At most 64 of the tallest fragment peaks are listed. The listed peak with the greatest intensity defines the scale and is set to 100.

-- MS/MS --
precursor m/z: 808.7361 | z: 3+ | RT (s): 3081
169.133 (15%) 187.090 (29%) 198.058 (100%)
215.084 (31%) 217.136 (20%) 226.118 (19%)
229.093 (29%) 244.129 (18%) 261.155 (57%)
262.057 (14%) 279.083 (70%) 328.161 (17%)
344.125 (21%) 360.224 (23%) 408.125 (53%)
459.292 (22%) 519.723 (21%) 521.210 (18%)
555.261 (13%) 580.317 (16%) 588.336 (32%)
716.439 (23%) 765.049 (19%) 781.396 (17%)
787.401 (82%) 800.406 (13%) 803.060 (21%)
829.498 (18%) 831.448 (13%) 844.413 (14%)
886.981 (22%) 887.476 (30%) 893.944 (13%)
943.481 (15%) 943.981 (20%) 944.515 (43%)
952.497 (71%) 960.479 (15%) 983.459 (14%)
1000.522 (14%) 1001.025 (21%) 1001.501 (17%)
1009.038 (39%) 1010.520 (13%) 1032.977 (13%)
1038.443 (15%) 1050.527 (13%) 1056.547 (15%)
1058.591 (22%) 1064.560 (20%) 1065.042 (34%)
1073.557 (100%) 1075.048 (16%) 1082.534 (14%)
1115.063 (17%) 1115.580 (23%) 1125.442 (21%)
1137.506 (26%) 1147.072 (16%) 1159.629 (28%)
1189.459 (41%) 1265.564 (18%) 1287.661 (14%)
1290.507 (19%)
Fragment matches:
- 215.084: b2-CH4SO
- 244.129: y2-NH3
- 261.155: y2
- 279.083: b2
- 344.125: b3-CH4SO
- 360.224: y3
- 408.125: b3
- 459.292: y4
- 519.723: b8^2+
- 521.210: b4
- 580.317: y10^2+
- 588.336: y5
- 716.439: y6
- 765.049: y19^3+
- 787.401: precursor-CH4SO^3+
- 803.060: precursor-NH3^3+
- 886.981: y15^2+
- 887.476: y15^2+ 13C
- 943.481: y16-H2O^2+
- 943.981: y16-NH3^2+
- 952.497: y16^2+
- 983.459: b16^2+
- 1000.522: y17-NH3^2+
- 1001.025: y17-NH3^2+ 13C
- 1009.038: y17^2+
- 1032.977: b17^2+
- 1038.443: b8
- 1058.591: y9
- 1064.560: y18-H2O^2+
- 1065.042: y18-NH3^2+
- 1073.557: y18^2+
- 1082.534: b18^2+
- 1137.506: b9
- 1147.072: y19^2+
- 1159.629: y10
- 1265.564: b10
First choice: MM(+15.99)EIMTREVQTNDLKEVVNK
How sure: fairly high, 85%
Other possibilities: M(+15.99)MEIMTREVQTNDLKEVVNK [very low, 15%]
The doubt is over which residue is modified.
Modified residues: oxidation on M2 | Chemical formula: C100H174N28O35S3 | Mass error: +0.3 ppm | Cleavages seen: 14 of 19

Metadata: Species: Mus musculus. Recorded for this sample: strain: NRAS-mutated mouse melanoma cells; material: cultured melanoma cells; medium: HAM F-12 with 10% fetal bovine serum; extract: anti-ARAF immunoprecipitation, on-bead tryptic digest. Protein cleavage by trypsin. Instrument used: Q Exactive HF-X. Fragmentation used: HCD.